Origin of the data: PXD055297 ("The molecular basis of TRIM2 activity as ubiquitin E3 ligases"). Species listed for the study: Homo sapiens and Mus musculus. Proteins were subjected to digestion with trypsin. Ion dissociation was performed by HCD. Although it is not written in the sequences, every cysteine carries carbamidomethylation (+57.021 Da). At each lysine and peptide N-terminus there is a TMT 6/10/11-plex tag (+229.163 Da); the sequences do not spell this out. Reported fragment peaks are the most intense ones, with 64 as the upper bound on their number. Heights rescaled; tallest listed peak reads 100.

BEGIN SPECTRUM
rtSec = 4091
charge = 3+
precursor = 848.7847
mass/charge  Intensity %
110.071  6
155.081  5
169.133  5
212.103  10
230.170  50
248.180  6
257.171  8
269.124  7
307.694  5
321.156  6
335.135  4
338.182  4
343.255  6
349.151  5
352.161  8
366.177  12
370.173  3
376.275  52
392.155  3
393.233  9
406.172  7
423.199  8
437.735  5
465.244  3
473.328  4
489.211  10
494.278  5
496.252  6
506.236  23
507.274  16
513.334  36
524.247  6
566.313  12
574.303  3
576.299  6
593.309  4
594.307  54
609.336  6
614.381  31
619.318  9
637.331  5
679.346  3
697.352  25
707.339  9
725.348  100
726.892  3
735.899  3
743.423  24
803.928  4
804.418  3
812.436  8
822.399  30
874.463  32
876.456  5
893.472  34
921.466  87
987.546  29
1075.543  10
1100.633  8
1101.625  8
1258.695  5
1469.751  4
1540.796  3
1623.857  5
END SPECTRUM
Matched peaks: 376.275 = y1, 513.334 = y2, 257.171 = y2²⁺, 614.381 = y3, 307.694 = y3²⁺, 743.423 = y4, 874.463 = y5, 437.735 = y5²⁺, 987.546 = y6, 494.278 = y6²⁺, 1100.633 = y7, 1258.695 = y9, 1623.857 = y13, 812.436 = y13²⁺, 393.233 = b1, 507.274 = b2, 594.307 = b3, 725.348 = b4, 822.399 = b5, 921.466 = b6, 1075.543 = b8, 726.892 = y11-NH3²⁺, 803.928 = y13-NH3²⁺, 576.299 = b3-H2O, 707.339 = b4-H2O, 566.313 = a3, 697.352 = a4, 893.472 = a6, 155.081 = int PG, 212.103 = int PN, 269.124 = int GPN, 366.177 = int PGPN, 370.173 = int PNGT, 423.199 = int PGPNG, 524.247 = int PGPNGT, 110.071 = imm. H, 230.170 = intact tag
Peptide candidates:
1) YNSMPVPGPNGTILMETHK [99%]
Mods: only the fixed ones; Precursor error: +1.6 ppm; Backbone bonds with an ion: 15 of 18; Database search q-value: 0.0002; Measured neutral mass: 2543.332 Da